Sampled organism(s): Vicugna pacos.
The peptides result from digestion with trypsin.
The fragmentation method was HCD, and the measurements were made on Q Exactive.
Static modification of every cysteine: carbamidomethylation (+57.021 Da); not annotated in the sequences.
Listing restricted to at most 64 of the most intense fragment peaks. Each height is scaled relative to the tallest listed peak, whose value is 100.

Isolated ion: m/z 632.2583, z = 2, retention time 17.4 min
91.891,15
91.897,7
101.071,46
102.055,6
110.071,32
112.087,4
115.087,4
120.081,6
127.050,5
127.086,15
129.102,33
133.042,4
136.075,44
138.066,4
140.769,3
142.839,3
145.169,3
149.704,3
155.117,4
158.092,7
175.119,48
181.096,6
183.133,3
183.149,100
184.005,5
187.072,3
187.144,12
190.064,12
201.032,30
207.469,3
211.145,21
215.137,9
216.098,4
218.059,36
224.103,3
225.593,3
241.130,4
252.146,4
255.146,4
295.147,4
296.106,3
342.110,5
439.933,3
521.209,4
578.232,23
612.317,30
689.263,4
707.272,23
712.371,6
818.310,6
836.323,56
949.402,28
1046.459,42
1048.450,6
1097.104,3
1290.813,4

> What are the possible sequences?
GCPIEEGCGER (0.99)

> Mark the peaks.
836.323 y_7+; 175.119 y_1+; 1046.459 y_9+; 218.059 b_2+; 949.402 y_8+; 578.232 y_5+; 707.272 y_6+; 190.064 a_2+; 158.092 y_1-NH3+; 818.310 y_7-H2O+; 102.055 immonium E; 112.087 immonium R-NH3; 133.042 immonium C(cam); 521.209 y_4+; 689.263 y_6-H2O+